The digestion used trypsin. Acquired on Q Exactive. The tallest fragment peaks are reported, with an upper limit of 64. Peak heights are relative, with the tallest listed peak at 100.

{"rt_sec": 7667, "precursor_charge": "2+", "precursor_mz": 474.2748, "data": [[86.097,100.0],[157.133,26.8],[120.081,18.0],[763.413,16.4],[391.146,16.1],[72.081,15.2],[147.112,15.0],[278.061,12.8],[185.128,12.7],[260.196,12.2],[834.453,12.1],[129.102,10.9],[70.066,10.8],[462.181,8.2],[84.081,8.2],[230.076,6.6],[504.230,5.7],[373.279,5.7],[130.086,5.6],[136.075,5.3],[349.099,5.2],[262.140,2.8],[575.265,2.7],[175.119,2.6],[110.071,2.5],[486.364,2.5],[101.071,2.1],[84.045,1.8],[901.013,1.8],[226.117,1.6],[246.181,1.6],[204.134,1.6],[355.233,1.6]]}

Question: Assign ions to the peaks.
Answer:
147.11: y1
260.20: y2
373.28: y3
486.36: y4
763.41: y6
834.45: y7
185.13: b2
462.18: b4
575.27: b5
129.10: y1-H2O
130.09: y1-NH3
157.13: a2
278.06: C(mmts)Q internal
349.10: AC(mmts)Q internal
355.23: QLI internal
391.15: C(mmts)QL internal
504.23: C(mmts)QLI internal
84.05: immonium Q-NH3
84.08: immonium K-NH3
86.10: immonium L/I
101.07: immonium Q

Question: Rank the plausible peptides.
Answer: LAC(mmts)QLILK [99%]